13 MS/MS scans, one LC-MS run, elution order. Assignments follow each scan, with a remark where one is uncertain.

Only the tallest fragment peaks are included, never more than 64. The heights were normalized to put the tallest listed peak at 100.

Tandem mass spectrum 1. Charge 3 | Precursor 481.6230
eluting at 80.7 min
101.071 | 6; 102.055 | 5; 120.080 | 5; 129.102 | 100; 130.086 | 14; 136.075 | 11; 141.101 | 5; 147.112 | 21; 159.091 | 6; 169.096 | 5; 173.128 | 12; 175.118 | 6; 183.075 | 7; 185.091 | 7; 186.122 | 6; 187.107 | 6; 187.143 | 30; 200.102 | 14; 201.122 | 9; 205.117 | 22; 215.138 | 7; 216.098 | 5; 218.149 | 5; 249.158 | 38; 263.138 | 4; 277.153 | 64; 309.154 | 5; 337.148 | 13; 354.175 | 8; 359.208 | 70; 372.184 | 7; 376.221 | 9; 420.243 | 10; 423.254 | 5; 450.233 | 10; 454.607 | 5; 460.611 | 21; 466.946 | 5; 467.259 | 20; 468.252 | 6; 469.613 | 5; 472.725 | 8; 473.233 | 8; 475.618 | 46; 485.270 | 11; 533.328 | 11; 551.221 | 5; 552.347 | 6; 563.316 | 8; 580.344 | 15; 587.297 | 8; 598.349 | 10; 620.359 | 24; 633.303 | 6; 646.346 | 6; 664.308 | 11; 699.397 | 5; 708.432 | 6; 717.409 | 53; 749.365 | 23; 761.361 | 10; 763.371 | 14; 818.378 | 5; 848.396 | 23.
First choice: (cam)-EGKLLKPSITTAK
Estimated confidence: speculative, 35%
Competing matches: EGK(cam)LLKPSITTAK [speculative, 30%]; E(cam)GKLLKPSITTAK [speculative, 5%]
The doubt is over which residue is modified.
Measured neutral mass: 1441.847 Da
Annotation (first sequence):
- y1, 147.112
- y2, 218.149
- y4, 420.243
- y5, 533.328
- y6, 620.359
- y7, 717.409
- y7^2+, 359.208
- y8^2+, 423.254
- b3, 372.184
- b4, 485.270
- b5, 598.349
- y1-H2O, 129.102
- y1-NH3, 130.086
- y2-NH3, 201.122
- y7-H2O, 699.397
- b3-H2O, 354.175
- b4-H2O, 467.259
- b5-H2O, 580.344
- b6-H2O, 708.432
- a2, 216.098
- precursor-H2O^3+, 475.618
- imm. E, 102.055

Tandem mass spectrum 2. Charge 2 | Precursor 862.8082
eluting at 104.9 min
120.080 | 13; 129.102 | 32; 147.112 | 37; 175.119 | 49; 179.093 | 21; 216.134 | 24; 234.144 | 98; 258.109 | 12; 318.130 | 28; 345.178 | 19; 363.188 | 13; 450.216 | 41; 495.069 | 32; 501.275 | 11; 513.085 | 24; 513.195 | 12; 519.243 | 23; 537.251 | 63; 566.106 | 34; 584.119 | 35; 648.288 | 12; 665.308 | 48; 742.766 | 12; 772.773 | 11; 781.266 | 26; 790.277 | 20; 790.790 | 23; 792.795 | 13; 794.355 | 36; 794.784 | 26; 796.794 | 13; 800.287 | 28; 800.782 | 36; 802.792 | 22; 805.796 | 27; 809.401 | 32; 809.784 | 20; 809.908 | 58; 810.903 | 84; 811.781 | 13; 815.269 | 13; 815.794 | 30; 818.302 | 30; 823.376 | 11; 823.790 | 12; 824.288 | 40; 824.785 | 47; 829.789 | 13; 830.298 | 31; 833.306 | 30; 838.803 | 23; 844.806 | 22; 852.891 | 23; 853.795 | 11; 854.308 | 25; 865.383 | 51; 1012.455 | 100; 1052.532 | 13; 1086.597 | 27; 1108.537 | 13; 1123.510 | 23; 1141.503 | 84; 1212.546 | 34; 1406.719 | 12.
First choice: DSGAEAEFAEQSSESK and an iron(III) ion in place of three protons (+52.911 Da), position not fixed by the fragments
Estimated confidence: good, 90%
Competing matches: n/a
Measured neutral mass: 1723.602 Da
Annotation:
- y1, 147.112
- y2, 234.144
- y3, 363.188
- y4, 450.216
- y5, 537.251
- y6, 665.308
- y7, 794.355
- y8, 865.383
- y9, 1012.455
- y10, 1141.503
- y11, 1212.546
- b5, 513.085
- b6, 584.119
- y1-H2O, 129.102
- y2-H2O, 216.134
- y3-H2O, 345.178
- y5-H2O, 519.243
- y6-NH3, 648.288
- y10-H2O, 1123.510
- y15-NH3^2+, 796.794
- b5-H2O, 495.069
- b6-H2O, 566.106
- precursor-H2O^2+, 853.795
- precursor-NH3^2+, 854.308
- internal EQ, 258.109
- imm. F, 120.080

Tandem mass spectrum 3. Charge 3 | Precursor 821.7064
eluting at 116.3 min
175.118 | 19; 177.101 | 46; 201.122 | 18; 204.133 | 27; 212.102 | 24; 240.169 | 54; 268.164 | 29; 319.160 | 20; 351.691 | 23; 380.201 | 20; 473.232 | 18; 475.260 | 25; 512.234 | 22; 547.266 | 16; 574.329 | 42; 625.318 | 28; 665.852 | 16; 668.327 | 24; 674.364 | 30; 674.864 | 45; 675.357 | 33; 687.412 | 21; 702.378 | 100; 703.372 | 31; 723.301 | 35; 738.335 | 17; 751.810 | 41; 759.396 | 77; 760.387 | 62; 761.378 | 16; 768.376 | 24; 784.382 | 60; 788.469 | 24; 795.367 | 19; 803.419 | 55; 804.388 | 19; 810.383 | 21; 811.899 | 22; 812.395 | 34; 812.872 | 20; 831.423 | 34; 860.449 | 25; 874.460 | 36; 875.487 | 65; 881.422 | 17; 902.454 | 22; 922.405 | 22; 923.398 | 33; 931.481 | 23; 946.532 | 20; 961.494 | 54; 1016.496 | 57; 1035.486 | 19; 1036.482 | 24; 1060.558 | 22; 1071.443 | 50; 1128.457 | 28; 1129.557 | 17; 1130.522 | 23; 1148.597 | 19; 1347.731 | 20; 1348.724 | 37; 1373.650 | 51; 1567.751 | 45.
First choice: FPYTTQM(ox)EGPNYSATPEGKSK(glut)
Estimated confidence: speculative, 30%
Competing matches: FPYTTQM(ox)EGPNYSATPEGK(glut)SK [speculative, 10%]
The doubt is over which residue is modified.
Measured neutral mass: 2462.097 Da
Annotation (first sequence):
- y6, 759.396
- y6^2+, 380.201
- y7, 860.449
- y8, 931.481
- b6, 738.335
- b9, 1071.443

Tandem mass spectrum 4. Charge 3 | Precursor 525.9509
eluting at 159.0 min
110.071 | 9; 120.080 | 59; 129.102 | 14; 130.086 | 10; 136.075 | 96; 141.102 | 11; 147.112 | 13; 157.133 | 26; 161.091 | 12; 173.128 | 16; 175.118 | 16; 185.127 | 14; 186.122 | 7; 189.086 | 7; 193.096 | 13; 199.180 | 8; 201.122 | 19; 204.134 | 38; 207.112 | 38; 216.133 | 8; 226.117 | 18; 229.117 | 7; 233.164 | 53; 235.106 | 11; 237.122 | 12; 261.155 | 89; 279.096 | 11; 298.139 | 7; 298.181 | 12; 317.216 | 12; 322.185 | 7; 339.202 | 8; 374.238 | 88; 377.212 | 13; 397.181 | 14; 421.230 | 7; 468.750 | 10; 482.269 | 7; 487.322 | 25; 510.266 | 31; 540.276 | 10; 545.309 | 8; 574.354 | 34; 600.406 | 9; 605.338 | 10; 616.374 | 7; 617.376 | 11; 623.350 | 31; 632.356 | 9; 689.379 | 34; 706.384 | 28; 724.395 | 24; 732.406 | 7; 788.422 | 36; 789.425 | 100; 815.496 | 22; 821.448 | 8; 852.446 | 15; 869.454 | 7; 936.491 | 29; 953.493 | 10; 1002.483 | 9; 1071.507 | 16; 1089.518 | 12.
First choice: unassigned
Measured neutral mass: 1574.831 Da

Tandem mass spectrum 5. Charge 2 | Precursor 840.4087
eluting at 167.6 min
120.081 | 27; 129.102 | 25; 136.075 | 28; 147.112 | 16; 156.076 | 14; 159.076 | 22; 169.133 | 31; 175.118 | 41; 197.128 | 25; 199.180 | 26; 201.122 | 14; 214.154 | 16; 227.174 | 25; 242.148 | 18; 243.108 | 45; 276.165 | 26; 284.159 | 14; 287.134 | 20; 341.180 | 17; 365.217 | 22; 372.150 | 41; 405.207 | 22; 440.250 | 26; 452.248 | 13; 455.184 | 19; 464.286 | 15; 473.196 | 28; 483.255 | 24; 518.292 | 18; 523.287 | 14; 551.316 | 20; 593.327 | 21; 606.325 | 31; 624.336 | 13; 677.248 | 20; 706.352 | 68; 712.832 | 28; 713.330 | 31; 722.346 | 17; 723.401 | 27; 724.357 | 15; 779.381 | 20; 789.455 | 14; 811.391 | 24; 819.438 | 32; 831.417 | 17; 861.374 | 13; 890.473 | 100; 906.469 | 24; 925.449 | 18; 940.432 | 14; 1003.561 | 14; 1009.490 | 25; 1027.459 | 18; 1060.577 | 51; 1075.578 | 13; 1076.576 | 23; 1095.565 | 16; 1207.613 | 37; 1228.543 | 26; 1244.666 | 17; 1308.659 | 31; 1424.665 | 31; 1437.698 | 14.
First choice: (cam)-ANETM(ox)GIALGMIETR
Estimated confidence: fair, 75%
Competing matches: n/a
Measured neutral mass: 1678.803 Da
Annotation:
- y1, 175.118
- y2, 276.165
- y3, 405.207
- y4, 518.292
- y6, 706.352
- y7, 819.438
- y8, 890.473
- y9, 1003.561
- y10, 1060.577
- y11, 1207.613
- y12, 1308.659
- y13, 1437.698
- b2, 243.108
- b3, 372.150
- b4, 473.196
- b6, 677.248
- b8, 861.374
- y12-CH4SO, 1244.666
- b4-H2O, 455.184
- internal GIA, 242.148

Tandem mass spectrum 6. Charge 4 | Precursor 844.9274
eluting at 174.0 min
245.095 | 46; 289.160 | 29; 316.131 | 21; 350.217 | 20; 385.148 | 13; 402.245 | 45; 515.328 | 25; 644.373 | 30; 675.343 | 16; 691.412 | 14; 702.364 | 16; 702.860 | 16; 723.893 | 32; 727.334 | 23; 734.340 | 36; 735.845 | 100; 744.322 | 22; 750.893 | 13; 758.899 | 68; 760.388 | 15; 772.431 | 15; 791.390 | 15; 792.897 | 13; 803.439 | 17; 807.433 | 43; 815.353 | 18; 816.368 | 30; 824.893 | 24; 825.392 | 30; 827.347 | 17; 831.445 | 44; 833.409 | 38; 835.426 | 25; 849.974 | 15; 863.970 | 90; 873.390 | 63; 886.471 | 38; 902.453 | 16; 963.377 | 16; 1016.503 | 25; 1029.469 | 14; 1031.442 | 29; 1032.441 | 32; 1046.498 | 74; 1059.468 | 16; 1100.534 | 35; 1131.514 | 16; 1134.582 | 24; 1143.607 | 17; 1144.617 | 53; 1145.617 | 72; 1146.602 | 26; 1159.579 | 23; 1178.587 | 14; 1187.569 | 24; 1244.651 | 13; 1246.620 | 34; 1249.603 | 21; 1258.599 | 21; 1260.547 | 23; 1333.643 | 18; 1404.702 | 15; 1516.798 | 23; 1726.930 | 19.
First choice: VLHLVEKPEQDDLPLPM(ox)ASSLC(cam)NQEIINR as its M+2 isotope
Estimated confidence: good, 95%
Competing matches: n/a
Matched intensity: 43%
Backbone bonds with an ion: 18 of 28
Measured neutral mass: 3375.680 Da (M+2 peak)
Annotation:
- y2, 289.160
- y3, 402.245
- y4, 515.328
- y5, 644.373
- y6, 772.431
- y7, 886.471
- y8, 1046.498
- y9, 1159.579
- y10, 1246.620
- y11, 1333.643
- y12, 1404.702
- y12^2+, 702.860
- y14^2+, 824.893
- y27^4+, 791.390
- b3, 350.217
- b6, 691.412
- b12^2+, 702.364
- b13, 1516.798
- b13^2+, 758.899
- b14^2+, 807.433
- b15, 1726.930
- b15^2+, 863.970
- y8-NH3, 1029.469
- y14-CH4SO^2+, 792.897
- y14-NH3^2+, 816.368
- internal PM(ox)A, 316.131
- y14^2+ M+1, 825.392

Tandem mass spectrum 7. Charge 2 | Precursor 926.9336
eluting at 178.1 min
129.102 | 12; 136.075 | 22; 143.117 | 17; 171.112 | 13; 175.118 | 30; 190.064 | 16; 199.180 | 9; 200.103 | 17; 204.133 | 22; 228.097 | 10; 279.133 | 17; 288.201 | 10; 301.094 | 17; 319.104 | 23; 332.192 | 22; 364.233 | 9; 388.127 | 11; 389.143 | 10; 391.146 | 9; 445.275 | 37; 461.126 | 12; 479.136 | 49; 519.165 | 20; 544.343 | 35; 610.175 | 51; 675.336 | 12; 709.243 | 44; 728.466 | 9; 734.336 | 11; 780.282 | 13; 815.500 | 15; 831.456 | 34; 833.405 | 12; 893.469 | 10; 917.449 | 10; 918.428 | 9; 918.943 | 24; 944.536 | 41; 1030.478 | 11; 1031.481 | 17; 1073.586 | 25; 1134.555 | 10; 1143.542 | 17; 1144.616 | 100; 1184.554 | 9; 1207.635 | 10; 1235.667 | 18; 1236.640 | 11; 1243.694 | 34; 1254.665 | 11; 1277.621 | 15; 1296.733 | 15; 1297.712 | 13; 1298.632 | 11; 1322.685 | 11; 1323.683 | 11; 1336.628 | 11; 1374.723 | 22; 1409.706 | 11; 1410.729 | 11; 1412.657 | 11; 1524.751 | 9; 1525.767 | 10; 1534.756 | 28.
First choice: (cam)-C(cam)TC(cam)MVAEESAIVLQGK
Estimated confidence: fair, 75%
Competing matches: n/a
Measured neutral mass: 1851.853 Da
Annotation:
- y2, 204.133
- y3, 332.192
- y4, 445.275
- y5, 544.343
- y7, 728.466
- y8, 815.500
- y9, 944.536
- y10, 1073.586
- y11, 1144.616
- y12, 1243.694
- y13, 1374.723
- y14, 1534.756
- b2, 319.104
- b3, 479.136
- b4, 610.175
- b5, 709.243
- b6, 780.282
- y1-H2O, 129.102
- b2-H2O, 301.094
- b3-H2O, 461.126
- a1, 190.064
- internal VA-CO, 143.117
- internal VA, 171.112
- internal C(cam)MV, 391.146

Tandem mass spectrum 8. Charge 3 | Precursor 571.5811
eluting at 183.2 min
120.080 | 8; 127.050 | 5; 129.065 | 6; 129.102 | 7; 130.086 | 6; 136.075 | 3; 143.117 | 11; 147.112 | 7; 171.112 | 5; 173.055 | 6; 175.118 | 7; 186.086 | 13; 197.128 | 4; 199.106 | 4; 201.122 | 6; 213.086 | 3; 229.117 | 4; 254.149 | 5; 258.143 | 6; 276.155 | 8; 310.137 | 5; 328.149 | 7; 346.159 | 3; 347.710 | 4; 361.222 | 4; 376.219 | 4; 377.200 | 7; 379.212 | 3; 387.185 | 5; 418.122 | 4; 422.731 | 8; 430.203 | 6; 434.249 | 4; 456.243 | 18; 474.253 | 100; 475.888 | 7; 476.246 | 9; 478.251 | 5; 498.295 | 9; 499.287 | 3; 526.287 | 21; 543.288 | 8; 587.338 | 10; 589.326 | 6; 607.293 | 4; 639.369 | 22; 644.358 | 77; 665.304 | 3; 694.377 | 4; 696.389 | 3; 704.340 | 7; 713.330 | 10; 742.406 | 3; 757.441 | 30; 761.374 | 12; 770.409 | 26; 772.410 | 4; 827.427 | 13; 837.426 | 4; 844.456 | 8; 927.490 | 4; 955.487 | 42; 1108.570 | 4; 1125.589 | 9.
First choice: GDDPDAPELAFEASLK with a calcium ion in place of two protons (+37.947 Da); the site is not settled
Estimated confidence: tentative, 40%
Competing matches: n/a
Measured neutral mass: 1711.721 Da
Annotation:
- y1, 147.112
- y6, 694.377
- y11^2+, 607.293
- y13^2+, 713.330
- y13^3+, 475.888
- b2, 173.055
- y1-H2O, 129.102
- y1-NH3, 130.086
- y4-NH3^2+, 201.122
- imm. F, 120.080

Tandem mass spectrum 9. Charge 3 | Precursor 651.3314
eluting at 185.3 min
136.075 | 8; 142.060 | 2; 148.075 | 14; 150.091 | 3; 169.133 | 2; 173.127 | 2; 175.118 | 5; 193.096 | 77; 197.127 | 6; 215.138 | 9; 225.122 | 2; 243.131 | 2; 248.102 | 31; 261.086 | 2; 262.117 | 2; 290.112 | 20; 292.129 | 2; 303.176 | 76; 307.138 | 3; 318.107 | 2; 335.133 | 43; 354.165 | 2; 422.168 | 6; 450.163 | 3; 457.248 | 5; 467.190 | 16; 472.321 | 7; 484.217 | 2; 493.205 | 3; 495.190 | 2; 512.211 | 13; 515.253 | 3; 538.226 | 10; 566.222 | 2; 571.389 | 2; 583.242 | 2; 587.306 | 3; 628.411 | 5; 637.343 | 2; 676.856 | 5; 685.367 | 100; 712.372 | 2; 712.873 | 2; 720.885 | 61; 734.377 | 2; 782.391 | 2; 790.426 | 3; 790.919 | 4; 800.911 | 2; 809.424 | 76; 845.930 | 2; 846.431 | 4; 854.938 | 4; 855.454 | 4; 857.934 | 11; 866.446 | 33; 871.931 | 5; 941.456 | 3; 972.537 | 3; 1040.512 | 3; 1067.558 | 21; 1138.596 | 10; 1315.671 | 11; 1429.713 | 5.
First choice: EIELEDHIENTGVALIR as its M+1 isotope
Estimated confidence: tentative, 40%
Competing matches: EIELEDHIEN(deam)TGVALIR [speculative, 15%]
Either deamidation, or the instrument picked a heavier isotope.
Measured neutral mass: 1950.972 Da (M+1 peak)
Annotation (first sequence):
- y1, 175.118
- y4, 472.321
- y5, 571.389
- y6, 628.411
- y9, 972.537
- y14^2+, 790.426
- y15^2+, 854.938
- b2, 243.131
- y15-H2O^2+, 845.930
- y15-NH3^2+, 846.431
- b2-H2O, 225.122
- b3-H2O, 354.165
- a2, 215.138

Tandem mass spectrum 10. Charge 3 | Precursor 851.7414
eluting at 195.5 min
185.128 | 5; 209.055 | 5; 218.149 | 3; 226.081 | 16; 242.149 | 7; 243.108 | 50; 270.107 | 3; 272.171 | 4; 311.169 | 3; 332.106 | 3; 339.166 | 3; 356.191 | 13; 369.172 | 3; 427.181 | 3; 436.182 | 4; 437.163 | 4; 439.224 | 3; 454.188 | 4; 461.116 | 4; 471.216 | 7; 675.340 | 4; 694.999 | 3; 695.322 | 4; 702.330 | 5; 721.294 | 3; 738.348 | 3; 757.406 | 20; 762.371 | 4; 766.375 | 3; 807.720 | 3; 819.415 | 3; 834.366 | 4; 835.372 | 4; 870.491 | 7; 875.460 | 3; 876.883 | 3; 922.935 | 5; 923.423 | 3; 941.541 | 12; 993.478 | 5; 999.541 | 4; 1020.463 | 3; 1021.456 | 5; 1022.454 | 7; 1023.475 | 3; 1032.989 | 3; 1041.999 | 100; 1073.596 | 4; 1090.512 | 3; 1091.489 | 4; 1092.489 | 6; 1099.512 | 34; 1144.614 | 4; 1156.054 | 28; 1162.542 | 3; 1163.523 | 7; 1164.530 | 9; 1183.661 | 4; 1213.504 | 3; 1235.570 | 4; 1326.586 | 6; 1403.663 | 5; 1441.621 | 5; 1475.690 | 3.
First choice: NQIDPGDGED(-h2o)RDLFELPAEELAK
Estimated confidence: speculative, 10%
Competing matches: NQIDPGDGEDRD(-h2o)LFELPAEELAK [speculative, 10%]; NQIDPGD(-h2o)GEDRDLFELPAEELAK [speculative, 10%]; NQIDPGDGE(-h2o)DRDLFELPAEELAK [speculative, 5%]
The doubt is over which residue is modified.
Measured neutral mass: 2552.202 Da
Annotation (first sequence):
- y2, 218.149
- y7, 757.406
- y8, 870.491
- y9, 999.541
- y18^2+, 993.478
- y19^2+, 1041.999
- y20^2+, 1099.512
- y21^2+, 1156.054
- b2, 243.108
- b3, 356.191
- b4, 471.216
- y19-H2O^2+, 1032.989
- y20-H2O^2+, 1090.512
- b2-NH3, 226.081
- b3-NH3, 339.166
- b4-NH3, 454.188
- internal LA, 185.128
- internal QI, 242.149
- internal DPG, 270.107
- internal PAEE, 427.181

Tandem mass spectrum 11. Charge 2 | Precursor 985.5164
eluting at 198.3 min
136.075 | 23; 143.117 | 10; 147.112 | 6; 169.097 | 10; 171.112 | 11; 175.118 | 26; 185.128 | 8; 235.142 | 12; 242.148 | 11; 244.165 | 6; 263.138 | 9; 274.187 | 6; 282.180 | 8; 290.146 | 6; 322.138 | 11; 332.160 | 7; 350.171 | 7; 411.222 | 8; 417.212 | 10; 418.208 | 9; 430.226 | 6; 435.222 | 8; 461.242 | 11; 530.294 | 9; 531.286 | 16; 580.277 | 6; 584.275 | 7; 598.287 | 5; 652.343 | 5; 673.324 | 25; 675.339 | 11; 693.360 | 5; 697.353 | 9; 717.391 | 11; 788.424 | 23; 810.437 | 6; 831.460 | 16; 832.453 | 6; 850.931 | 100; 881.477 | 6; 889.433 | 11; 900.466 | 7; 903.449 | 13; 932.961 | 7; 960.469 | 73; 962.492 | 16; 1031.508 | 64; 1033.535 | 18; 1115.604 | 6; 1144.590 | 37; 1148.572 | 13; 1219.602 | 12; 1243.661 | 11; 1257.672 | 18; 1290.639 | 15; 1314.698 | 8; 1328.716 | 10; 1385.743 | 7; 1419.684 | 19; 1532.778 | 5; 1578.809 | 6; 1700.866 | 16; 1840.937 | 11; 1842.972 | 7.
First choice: GLVPAIEAADAMTKAAE(cam)VR
Estimated confidence: fair, 65%
Competing matches: GLVPAIEAADAMTK(cam)AAEVR [speculative, 5%]
The doubt is over which residue is modified.
Measured neutral mass: 1969.018 Da
Annotation (first sequence):
- y1, 175.118
- y2, 274.187
- y4, 531.286
- y7, 831.460
- y8, 962.492
- y9, 1033.535
- y10, 1148.572
- y11, 1219.602
- y12, 1290.639
- y13, 1419.684
- y14, 1532.778
- y16, 1700.866
- y16^2+, 850.931
- y17^2+, 900.466
- b2, 171.112
- a2, 143.117
- internal PAI, 282.180
- internal PAIE, 411.222

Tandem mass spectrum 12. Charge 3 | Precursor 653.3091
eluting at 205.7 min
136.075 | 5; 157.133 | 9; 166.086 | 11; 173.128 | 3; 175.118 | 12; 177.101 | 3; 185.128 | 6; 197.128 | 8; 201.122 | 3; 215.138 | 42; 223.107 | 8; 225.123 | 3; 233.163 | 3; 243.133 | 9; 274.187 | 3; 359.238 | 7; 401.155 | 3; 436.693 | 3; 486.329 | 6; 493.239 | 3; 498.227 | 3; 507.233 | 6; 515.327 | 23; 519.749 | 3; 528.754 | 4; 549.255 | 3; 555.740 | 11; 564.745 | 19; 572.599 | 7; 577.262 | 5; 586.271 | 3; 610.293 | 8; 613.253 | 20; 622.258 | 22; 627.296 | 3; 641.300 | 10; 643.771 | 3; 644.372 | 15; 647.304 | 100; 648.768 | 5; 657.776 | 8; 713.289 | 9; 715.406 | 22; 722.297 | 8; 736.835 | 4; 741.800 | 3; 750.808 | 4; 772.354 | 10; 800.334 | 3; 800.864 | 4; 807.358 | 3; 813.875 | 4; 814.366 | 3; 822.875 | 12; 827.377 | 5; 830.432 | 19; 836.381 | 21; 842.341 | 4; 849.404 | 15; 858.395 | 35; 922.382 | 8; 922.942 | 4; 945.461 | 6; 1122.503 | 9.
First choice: none found
Measured neutral mass: 1956.905 Da

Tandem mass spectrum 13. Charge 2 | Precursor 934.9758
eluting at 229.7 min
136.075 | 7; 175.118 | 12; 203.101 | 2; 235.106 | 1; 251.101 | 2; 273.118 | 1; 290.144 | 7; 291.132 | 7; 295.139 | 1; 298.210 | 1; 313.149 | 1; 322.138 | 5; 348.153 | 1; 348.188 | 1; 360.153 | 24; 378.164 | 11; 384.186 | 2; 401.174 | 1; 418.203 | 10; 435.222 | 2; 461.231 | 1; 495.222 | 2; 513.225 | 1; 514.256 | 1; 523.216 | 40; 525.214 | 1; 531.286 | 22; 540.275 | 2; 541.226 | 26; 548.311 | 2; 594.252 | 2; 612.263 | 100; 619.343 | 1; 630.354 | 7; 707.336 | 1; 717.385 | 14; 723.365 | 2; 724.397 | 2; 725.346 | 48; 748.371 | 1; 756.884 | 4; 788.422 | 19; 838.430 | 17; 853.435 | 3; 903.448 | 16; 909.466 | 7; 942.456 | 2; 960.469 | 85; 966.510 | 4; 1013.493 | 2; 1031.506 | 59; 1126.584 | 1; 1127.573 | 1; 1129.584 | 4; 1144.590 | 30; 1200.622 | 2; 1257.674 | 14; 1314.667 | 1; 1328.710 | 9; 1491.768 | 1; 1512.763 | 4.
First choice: (fo)-YVSYALLAGDASVLQDR
Estimated confidence: good, 90%
Competing matches: n/a
Error: +2.9 ppm
Matched intensity: 93%
Backbone bonds with an ion: 15 of 16
Measured neutral mass: 1867.937 Da
Annotation:
- y1, 175.118
- y2, 290.144
- y3, 418.203
- y4, 531.286
- y5, 630.354
- y6, 717.385
- y7, 788.422
- y8, 903.448
- y9, 960.469
- y10, 1031.506
- y11, 1144.590
- y12, 1257.674
- y13, 1328.710
- y14, 1491.768
- b2, 291.132
- b3, 378.164
- b4, 541.226
- b5, 612.263
- b6, 725.346
- b7, 838.430
- b8, 909.466
- y3-NH3, 401.174
- y4-NH3, 514.256
- y9-H2O, 942.456
- y10-H2O, 1013.493
- y11-H2O, 1126.584
- y11-NH3, 1127.573
- b3-H2O, 360.153
- b4-H2O, 523.216
- b5-H2O, 594.252
- b6-H2O, 707.336
- internal YA, 235.106
- internal SY, 251.101
- internal ALL, 298.210
- internal SYA, 322.138
- internal YAL, 348.188
- internal SYAL, 435.222
- imm. Y, 136.075

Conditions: Digest: trypsin. Acquired on Q Exactive with HCD.